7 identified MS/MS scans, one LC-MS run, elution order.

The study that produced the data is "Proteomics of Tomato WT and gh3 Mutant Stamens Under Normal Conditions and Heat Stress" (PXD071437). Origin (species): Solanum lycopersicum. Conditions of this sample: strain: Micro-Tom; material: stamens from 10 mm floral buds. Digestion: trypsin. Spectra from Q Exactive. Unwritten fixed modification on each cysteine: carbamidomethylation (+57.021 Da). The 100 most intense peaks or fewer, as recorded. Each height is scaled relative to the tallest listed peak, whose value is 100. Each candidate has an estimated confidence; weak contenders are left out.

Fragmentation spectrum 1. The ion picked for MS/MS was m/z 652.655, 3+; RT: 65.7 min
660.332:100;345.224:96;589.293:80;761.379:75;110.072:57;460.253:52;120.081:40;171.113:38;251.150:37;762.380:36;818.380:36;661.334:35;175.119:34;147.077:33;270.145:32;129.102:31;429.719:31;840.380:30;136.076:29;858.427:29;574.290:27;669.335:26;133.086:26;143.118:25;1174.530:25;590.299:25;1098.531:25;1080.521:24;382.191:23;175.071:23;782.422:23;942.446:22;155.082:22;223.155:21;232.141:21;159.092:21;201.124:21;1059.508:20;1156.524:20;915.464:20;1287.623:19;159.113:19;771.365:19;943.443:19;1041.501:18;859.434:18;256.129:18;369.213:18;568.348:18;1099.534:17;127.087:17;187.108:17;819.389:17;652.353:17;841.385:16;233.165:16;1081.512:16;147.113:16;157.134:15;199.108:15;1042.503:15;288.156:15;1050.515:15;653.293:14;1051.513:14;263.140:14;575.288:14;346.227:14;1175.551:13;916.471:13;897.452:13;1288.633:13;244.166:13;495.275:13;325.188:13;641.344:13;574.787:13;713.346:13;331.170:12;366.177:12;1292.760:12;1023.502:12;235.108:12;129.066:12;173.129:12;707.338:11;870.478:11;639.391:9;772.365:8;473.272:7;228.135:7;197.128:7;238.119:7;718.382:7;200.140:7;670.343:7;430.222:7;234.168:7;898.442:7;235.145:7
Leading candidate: SSLMLHIDGSGPTAEDIGR (very strong)
Modifications: none; Monoisotopic mass: 1954.9418 Da; Share of listed intensity explained: 65%; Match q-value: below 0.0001; Protein: mitochondrial processing peptidase (A0A3Q7GGP4); Taxon: Solanum lycopersicum
Ions assigned: 175.12 y_1, 232.14 y_2, 345.22 y_3, 460.25 y_4, 589.29 y_5, 660.33 y_6, 761.38 y_7, 858.43 y_8, 429.72 y_8 2+, 915.46 y_9, 1059.51 y_11, 1174.53 y_12, 1287.62 y_13, 175.07 b_2, 288.16 b_3, 669.34 b_6, 782.42 b_7, 897.45 b_8, 1041.50 b_10, 1098.53 b_11, 1156.52 y_12-H2O, 270.15 b_3-H2O, 1023.50 b_10-H2O, 1080.52 b_11-H2O, 147.08 a_2, 641.34 a_6, 127.09 internal-GP-CO, 143.12 internal-IG-CO, 155.08 internal-GP, 171.11 internal-IG, 173.13 internal-SL-CO, 199.11 internal-PT, 201.12 internal-SL, 223.16 internal-LH-CO, 238.12 internal-GPT-H2O, 251.15 internal-LH, 256.13 internal-GPT, 366.18 internal-HID, 382.19 internal-MLH, 495.28 internal-LMLH, 110.07 imm(H), 346.23 y_3 isotope, 430.22 y_8 2+ isotope, 590.30 y_5 isotope, 661.33 y_6 isotope, 670.34 b_6 isotope, 762.38 y_7 isotope, 859.43 y_8 isotope, 916.47 y_9 isotope, 1042.50 b_10 isotope, 1099.53 b_11 isotope, 1288.63 y_13 isotope

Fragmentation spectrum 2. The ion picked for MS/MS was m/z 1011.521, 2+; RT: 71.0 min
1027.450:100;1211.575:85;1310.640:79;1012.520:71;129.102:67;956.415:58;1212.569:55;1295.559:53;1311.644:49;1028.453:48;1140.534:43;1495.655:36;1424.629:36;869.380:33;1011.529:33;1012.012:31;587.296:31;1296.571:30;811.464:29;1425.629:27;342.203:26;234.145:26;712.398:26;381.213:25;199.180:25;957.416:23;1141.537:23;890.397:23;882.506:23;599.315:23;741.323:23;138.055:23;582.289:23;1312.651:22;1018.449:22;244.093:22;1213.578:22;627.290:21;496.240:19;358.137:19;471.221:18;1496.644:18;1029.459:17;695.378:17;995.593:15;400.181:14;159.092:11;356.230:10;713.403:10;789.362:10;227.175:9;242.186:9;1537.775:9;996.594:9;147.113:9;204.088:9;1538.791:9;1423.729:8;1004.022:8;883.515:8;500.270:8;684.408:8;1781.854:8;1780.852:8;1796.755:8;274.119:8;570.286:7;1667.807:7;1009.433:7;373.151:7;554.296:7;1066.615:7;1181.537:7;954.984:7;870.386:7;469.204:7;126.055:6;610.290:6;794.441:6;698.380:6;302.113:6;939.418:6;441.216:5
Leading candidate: IKNENIVAIASGANMDFSK (very strong)
Modifications: none; Monoisotopic mass: 2021.0252 Da; Share of listed intensity explained: 64%; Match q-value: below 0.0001; Protein: Threonine dehydratase 2 biosynthetic, chloroplastic (TD2, P25306); Taxon: Solanum lycopersicum
Ions assigned: 147.11 y_1, 234.15 y_2, 381.21 y_3, 496.24 y_4, 741.32 y_6, 869.38 y_8, 956.42 y_9, 1027.45 y_10, 1140.53 y_11, 1211.58 y_12, 1310.64 y_13, 1423.73 y_14, 1537.78 y_15, 1780.85 y_17, 954.98 y_18 2+, 242.19 b_2, 356.23 b_3, 599.32 b_5, 712.40 b_6, 811.46 b_7, 882.51 b_8, 995.59 b_9, 1066.62 b_10, 698.38 b_14 2+, 129.10 y_1-H2O, 1009.43 y_10-H2O, 582.29 b_5-NH3, 695.38 b_6-NH3, 794.44 b_7-NH3, 684.41 a_6, 244.09 internal-NE, 358.14 internal-NEN, 471.22 internal-NENI, 713.40 b_6 isotope, 870.39 y_8 isotope, 883.52 b_8 isotope, 957.42 y_9 isotope, 996.59 b_9 isotope, 1028.45 y_10 isotope, 1029.46 y_10 2nd isotope, 1141.54 y_11 isotope, 1212.57 y_12 isotope, 1213.58 y_12 2nd isotope, 1311.64 y_13 isotope, 1312.65 y_13 2nd isotope, 1538.79 y_15 isotope, 1781.85 y_17 isotope
Likely also present: LIDWAEGGYQTSDSPMPR [z=2] - 227.18 b_2, 342.20 b_3, 587.30 y_5, 1495.66 y_14, 1796.76 y_16

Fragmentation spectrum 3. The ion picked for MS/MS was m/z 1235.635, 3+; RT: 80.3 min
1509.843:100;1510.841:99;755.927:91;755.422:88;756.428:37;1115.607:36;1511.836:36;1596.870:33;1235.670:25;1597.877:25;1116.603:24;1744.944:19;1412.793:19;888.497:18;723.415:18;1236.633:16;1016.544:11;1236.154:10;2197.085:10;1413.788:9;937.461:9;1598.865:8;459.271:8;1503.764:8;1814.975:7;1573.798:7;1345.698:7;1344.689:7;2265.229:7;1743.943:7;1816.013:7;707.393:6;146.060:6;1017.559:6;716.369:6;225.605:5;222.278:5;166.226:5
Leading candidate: RPAVLADGTYATQSAASETAFSPPTVVQGSLTAGNLR (strong)
Modifications: none; Monoisotopic mass: 3703.8806 Da; Share of listed intensity explained: 76%; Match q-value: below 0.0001; Protein: Coatomer subunit beta (LOC101248531, A0A3Q7IMC4); Taxon: Solanum lycopersicum
Ions assigned: 459.27 y_4, 888.50 y_9, 1016.54 y_10, 1412.79 y_14, 1509.84 y_15, 755.42 y_15 2+, 1596.87 y_16, 1743.94 y_17, 1814.98 y_18, 723.42 b_7, 1344.69 b_13, 716.37 b_14 2+, 1573.80 b_16, 937.46 b_19-NH3 2+, 755.93 y_15 2+ isotope, 756.43 y_15 2+ 2nd isotope, 1345.70 b_13 isotope, 1413.79 y_14 isotope, 1510.84 y_15 isotope, 1511.84 y_15 2nd isotope, 1597.88 y_16 isotope

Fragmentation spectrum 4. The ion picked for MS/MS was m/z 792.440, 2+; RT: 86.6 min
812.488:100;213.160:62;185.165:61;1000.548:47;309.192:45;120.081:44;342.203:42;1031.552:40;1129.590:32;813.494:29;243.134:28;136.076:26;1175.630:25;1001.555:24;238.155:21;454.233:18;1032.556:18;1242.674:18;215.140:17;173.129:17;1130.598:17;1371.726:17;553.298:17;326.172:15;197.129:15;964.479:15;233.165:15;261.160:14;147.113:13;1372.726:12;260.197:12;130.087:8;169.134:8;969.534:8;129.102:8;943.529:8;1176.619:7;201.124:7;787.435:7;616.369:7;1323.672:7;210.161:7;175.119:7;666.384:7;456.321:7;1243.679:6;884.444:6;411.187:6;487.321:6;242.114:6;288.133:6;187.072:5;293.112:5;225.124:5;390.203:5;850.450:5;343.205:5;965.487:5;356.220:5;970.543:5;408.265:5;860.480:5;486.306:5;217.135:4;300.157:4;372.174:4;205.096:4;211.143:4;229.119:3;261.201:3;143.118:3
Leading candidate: VLELEGMPVEQVLK (very strong)
Modifications: none; Monoisotopic mass: 1582.8640 Da; Share of listed intensity explained: 63%; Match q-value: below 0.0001; Protein: Carbamoyl phosphate synthase arginine-specific large chain, chloroplastic (A0A3Q7H3D4); Taxon: Solanum lycopersicum
Ions assigned: 147.11 y_1, 260.20 y_2, 487.32 y_4, 616.37 y_5, 812.49 y_7, 943.53 y_8, 1000.55 y_9, 1129.59 y_10, 1242.67 y_11, 1371.73 y_12, 213.16 b_2, 342.20 b_3, 129.10 y_1-H2O, 130.09 y_1-NH3, 185.17 a_2, 169.13 internal-PV-CO, 187.07 internal-EG, 197.13 internal-PV, 201.12 internal-VE-CO, 215.14 internal-LE-CO, 225.12 internal-LE-H2O, 229.12 internal-VE, 243.13 internal-LE, 300.16 internal-LEG, 326.17 internal-PVE, 356.22 internal-LEL, 372.17 internal-ELE, 454.23 internal-PVEQ, 553.30 internal-PVEQV, 666.38 internal-PVEQVL, 261.20 y_2 isotope, 343.21 b_3 isotope, 813.49 y_7 isotope, 1001.56 y_9 isotope, 1130.60 y_10 isotope, 1243.68 y_11 isotope, 1372.73 y_12 isotope

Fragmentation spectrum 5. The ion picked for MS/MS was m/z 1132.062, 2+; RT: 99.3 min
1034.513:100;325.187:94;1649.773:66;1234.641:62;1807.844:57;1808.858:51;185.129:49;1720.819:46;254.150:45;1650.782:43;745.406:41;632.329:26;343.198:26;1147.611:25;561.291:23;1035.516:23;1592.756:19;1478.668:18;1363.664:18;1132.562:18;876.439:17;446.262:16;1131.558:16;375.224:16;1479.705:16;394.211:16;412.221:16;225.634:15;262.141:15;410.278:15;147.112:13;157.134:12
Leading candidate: AIASISAGNDESIGTMIADAIDK (very strong)
Modifications: none; Monoisotopic mass: 2262.1049 Da; Share of listed intensity explained: 83%; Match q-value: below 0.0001; Protein: RuBisCO large subunit-binding protein subunit alpha, chloroplastic (LOC101266598, A0A3Q7J0I3); Taxon: Solanum lycopersicum
Ions assigned: 147.11 y_1, 262.14 y_2, 375.22 y_3, 446.26 y_4, 561.29 y_5, 632.33 y_6, 745.41 y_7, 876.44 y_8, 1034.51 y_10, 1147.61 y_11, 1234.64 y_12, 1363.66 y_13, 1592.76 y_15, 1649.77 y_16, 1720.82 y_17, 1807.84 y_18, 185.13 b_2, 343.20 b_4, 325.19 b_4-H2O, 157.13 a_2, 1035.52 y_10 isotope, 1650.78 y_16 isotope, 1808.86 y_18 isotope

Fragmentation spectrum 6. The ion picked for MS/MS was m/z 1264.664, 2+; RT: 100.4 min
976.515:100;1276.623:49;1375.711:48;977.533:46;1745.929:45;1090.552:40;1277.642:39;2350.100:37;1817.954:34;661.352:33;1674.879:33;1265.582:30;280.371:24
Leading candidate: GGLGEQVAASGILVWNPAFDVTQAK (strong)
Modifications: none; Monoisotopic mass: 2527.3071 Da; Share of listed intensity explained: 57%; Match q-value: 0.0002; Protein: Methylthioribose-1-phosphate isomerase (A0A3Q7IGT1); Taxon: Solanum lycopersicum
Ions assigned: 661.35 y_6, 976.52 y_9, 1090.55 y_10, 1276.62 y_11, 1375.71 y_12, 1745.93 y_16

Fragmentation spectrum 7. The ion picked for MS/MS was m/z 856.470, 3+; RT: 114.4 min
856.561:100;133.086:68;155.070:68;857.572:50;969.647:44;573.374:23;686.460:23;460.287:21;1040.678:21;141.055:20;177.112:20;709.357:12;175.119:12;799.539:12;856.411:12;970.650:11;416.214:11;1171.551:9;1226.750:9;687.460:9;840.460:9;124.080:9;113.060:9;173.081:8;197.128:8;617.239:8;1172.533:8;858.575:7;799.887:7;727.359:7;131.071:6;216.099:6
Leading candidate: VTNTPDVLTDDVADAAIGLILATLR (very strong)
Modifications: none; Monoisotopic mass: 2566.3854 Da; Share of listed intensity explained: 37%; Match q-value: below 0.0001; Protein: Hydroxyphenylpyruvate reductase (A0A3Q7JAN1); Taxon: Solanum lycopersicum
Ions assigned: 175.12 y_1, 460.29 y_4, 573.37 y_5, 686.46 y_6, 799.54 y_7, 969.65 y_9, 1040.68 y_10, 1226.75 y_12, 416.21 b_4, 727.36 b_7, 840.46 b_8, 1171.55 b_11, 709.36 b_7-H2O, 216.10 internal-TN, 687.46 y_6 isotope, 970.65 y_9 isotope